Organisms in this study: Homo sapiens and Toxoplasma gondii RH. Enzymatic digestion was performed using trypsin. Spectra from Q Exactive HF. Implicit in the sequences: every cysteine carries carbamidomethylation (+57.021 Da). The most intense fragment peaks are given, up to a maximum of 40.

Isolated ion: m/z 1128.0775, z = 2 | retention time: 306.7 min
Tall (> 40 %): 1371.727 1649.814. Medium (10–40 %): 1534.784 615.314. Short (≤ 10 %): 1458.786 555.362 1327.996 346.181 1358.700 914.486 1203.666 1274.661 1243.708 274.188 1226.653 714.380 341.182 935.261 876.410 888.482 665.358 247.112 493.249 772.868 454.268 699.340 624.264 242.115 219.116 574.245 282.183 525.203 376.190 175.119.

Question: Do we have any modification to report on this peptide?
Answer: Yes. Mods: oxidation on M1.

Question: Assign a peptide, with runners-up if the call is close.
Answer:
  M(+15.99)VVFIDYPAAAFSLVPEDVR, probability 99%

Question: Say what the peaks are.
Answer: 175.119 = y1 | 274.188 = y2 | 615.314 = y5 | 714.380 = y6 | 914.486 = y8 | 1274.661 = y12 | 1371.727 = y13 | 1534.784 = y14 | 1649.814 = y15 | 247.112 = b2 | 346.181 = b3 | 493.249 = b4 | 282.183 = b3-64 | 219.116 = a2 | 376.190 = internal-FID